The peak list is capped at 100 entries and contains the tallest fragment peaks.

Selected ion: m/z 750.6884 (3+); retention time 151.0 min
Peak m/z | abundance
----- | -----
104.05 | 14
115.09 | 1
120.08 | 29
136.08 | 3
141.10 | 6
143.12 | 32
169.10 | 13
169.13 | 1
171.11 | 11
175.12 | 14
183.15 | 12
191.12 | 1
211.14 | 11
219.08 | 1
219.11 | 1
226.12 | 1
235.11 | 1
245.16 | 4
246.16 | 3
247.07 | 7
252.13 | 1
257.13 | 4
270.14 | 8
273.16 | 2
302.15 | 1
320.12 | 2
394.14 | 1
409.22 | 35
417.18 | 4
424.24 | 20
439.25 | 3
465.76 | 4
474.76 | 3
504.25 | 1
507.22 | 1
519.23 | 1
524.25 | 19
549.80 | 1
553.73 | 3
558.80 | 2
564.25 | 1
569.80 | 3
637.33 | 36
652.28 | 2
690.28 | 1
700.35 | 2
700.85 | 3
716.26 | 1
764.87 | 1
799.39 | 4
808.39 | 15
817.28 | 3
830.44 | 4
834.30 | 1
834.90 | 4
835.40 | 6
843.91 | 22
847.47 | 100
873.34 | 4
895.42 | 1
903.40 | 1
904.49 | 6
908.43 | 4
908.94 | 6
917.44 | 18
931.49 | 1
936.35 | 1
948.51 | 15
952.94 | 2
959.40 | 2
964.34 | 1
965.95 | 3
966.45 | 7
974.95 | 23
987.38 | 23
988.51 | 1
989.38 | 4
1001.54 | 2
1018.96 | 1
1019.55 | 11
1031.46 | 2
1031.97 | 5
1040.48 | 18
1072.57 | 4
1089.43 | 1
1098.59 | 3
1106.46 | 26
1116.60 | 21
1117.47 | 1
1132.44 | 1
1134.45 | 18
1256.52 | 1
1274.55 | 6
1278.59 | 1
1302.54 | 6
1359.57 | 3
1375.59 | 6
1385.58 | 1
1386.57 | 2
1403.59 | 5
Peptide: GLMDFAAENFPSTPLLDYAR with a sodium ion in place of a proton (+21.982 Da); the site is not settled
Confidence: 90%
Measured neutral mass: 2249.043 Da
Peak annotations: Imm-M (104.05), Imm-F (120.08), Imm-Y (136.08), a2 (143.12), b2 (171.11), y1 (175.12), PL-CO internal (183.15), FA-CO internal (191.12), PL internal (211.14), MD-CO internal (219.08), FA internal (219.11), YA internal (235.11), y2 (246.16), MD internal (247.07), b3 (302.15), MDF internal (394.14), y3 (409.22), b4 (417.18), y7(2+) (424.24), PLLD internal (439.25), y8-H2O(2+) (465.76), y8(2+) (474.76), y4-NH3 (507.22), y4 (524.25), b5 (564.25), y5 (637.33), y14-H2O(2+) (799.39), y14(2+) (808.39), y7-NH3 (830.44), y15-H2O(2+) (834.90), y15-NH3(2+) (835.40), y15(2+) (843.91), y7 (847.47), y16-H2O(2+) (908.43), y16-H2O(2+) isotope (908.94), y16(2+) (917.44), y8-NH3 (931.49), y8 (948.51), y17-H2O(2+) (965.95), y17-NH3(2+) (966.45), y17(2+) (974.95), y18-H2O(2+) (1031.46), y18-NH3(2+) (1031.97), y18(2+) (1040.48), a12 (1274.55), b12 (1302.54), a13 (1375.59), b13-H2O (1385.58), b13-NH3 (1386.57), b13 (1403.59)

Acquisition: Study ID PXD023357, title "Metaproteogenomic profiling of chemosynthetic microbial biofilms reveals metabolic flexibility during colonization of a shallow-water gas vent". enzyme=trypsin.